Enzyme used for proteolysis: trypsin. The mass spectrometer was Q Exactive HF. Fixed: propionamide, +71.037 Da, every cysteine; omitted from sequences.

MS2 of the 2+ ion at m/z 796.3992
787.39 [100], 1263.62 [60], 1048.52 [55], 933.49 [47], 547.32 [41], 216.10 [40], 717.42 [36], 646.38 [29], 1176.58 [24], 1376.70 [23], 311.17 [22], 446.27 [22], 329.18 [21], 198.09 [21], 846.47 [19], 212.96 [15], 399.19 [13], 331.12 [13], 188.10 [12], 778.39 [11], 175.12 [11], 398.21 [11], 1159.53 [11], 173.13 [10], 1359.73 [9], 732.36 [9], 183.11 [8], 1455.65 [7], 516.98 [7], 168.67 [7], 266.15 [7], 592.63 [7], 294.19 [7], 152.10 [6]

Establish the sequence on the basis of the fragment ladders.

The precursor appears at m/z 796.3992 with charge 2+; its neutral mass is 1590.784 Da.

From the C-terminus, the y series, with water plus one proton (19.018) as its origin:
y1 175.12: +156.10 = R
y ion 446.27: +271.15 = a gap, left open
y ion 547.32: +101.05 = T
y ion 646.38: +99.06 = V
y ion 717.42: +71.04 = A
y ion 846.47: +129.05 = E
y ion 933.49: +87.02 = S
y ion 1048.52: +115.03 = D
y ion 1176.58: +128.06 = Q
y ion 1263.62: +87.04 = S
y ion 1376.70: +113.08 = L/I
Delta mass, final y ion to intact peptide (MH+): 215.09 = possibly N + T, or Q + S

From the N-terminus, the b series, with one proton (1.007) as its origin:
b2 216.10: +215.09 = possibly N + T, or Q + S
b3 329.18: +113.08 = L/I

Partial sequence: <gap 215.09>LSQDSEAVT<gap 271.15>R. Leu and Ile weigh the same, so both are written L.

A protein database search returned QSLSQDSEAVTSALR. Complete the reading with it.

215.09 Da is QS, whose residues add up to 215.091.
271.15 Da is SAL, whose residues add up to 271.153.
The whole peptide comes to 1590.785 Da, against 1590.784 measured.

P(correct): 99%
Matched peaks:
y1: 175.12
a2: 188.10
b2-18: 198.09
b2: 216.10
b3-18: 311.17
b3: 329.18
int. SQD: 331.12
b4-18: 398.21
b4-17: 399.19
y4: 446.27
y5: 547.32
y6: 646.38
y7: 717.42
y14^2+: 732.36
precursor-18^2+: 787.39
y8: 846.47
y9: 933.49
y10: 1048.52
y11: 1176.58
y12: 1263.62
y13: 1376.70